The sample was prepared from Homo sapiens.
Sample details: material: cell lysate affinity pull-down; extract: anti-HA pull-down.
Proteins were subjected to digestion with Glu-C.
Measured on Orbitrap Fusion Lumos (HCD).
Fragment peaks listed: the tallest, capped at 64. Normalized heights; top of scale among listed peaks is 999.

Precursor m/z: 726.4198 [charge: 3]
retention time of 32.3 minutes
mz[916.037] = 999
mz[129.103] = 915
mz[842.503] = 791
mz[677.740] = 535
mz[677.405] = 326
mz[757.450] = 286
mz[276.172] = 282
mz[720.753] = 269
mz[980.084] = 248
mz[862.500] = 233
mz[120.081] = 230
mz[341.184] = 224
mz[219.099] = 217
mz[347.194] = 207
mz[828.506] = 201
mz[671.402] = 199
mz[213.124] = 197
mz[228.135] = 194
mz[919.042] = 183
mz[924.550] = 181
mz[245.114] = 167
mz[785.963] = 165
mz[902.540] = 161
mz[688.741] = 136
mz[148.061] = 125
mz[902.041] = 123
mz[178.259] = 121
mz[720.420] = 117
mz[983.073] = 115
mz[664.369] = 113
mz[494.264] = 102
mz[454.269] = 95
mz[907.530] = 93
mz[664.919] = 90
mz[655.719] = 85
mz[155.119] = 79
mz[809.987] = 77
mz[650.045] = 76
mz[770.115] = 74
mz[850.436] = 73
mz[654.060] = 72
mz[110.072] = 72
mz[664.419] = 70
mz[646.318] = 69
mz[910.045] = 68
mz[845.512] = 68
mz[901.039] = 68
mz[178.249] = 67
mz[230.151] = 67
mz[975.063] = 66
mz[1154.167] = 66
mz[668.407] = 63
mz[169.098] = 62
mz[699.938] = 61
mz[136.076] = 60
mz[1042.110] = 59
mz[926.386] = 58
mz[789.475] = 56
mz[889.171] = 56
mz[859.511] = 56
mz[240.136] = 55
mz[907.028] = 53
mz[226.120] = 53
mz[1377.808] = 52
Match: (+42.01)-AVQISKKRKFVADGIFKAE
Match confidence: 0.99
Molecular formula: C100H165N27O27
Monoisotopic mass: 2176.2368 Da
Mass error: +0.3 ppm
Share of listed intensity explained: 58%
From protein: Small ribosomal subunit protein uS3 (RPS3, P23396)
Protein's organism: Homo sapiens
Residues the ladder does not order: S5-V11
Ions assigned:
916.037 → b16++
842.503 → b15++
757.450 → b13++
276.172 → internal-KF
720.753 → precursor-NH3+++
980.084 → b17++
862.500 → y15++
120.081 → immonium F
341.184 → b3
219.099 → y2
347.194 → y3
213.124 → b2
228.135 → internal-VQ
919.042 → y16++
785.963 → b14++
688.741 → y18+++
148.061 → y1
720.420 → precursor-H2O+++
983.073 → y17++
664.369 → y6
494.264 → y4
454.269 → b4
907.530 → b16-NH3++
664.919 → b11++ iso1
655.719 → y17+++
809.987 → y14-H2O++
850.436 → y8
664.419 → b11++
910.045 → y16-H2O++
699.938 → b12++
907.028 → b16-H2O++